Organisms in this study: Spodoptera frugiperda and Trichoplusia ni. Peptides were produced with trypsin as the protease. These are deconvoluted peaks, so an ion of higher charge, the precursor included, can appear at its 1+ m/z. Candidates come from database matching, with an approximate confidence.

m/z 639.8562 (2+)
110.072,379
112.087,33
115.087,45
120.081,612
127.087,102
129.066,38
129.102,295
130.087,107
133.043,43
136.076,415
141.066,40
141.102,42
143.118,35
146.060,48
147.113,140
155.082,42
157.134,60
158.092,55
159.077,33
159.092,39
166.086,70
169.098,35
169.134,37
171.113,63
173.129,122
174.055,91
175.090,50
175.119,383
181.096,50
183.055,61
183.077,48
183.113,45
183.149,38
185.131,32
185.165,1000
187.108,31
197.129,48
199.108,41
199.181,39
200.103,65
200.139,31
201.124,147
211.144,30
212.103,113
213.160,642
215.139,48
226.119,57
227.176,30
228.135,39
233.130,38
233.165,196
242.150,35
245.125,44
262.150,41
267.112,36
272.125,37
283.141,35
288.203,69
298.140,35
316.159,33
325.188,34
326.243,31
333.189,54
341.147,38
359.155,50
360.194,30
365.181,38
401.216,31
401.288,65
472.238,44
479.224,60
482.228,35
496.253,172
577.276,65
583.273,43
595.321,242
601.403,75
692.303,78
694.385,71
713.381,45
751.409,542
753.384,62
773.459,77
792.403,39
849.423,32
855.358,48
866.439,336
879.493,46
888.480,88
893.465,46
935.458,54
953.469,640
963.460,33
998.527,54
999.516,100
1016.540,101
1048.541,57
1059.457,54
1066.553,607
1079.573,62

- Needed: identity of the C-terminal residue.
  Residue: arginine (R).

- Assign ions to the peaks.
    175.119 y1 +R
  262.150 y2 +S
  333.189 y3 +A
  496.253 y4 +Y
  595.321 y5 +V
  694.385 y6 +V
  751.409 y7 +G
  866.439 y8 +D
  953.469 y9 +S
  1066.553 y10 +L
  213.160 b2 +LV
  326.243 b3 +L
  158.092 y1-NH3
  245.125 y2-NH3
  316.159 y3-NH3
  479.224 y4-NH3
  935.458 y9-H2O
  1048.541 y10-H2O
  185.165 a2
  141.066 int AS-H2O
  159.077 int AS
  173.129 int LS-CO
  183.113 int LS-H2O
  201.124 int LS
  272.125 int DGV
  359.155 int SDGV
  112.087 imm R-NH3
  136.076 imm Y

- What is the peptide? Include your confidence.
  LVLSDGVVYASR (99%)

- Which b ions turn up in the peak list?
  b2 and b3.

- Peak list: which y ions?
  y1, y2, y3, y4, y5, y6, y7, y8, y9 and y10.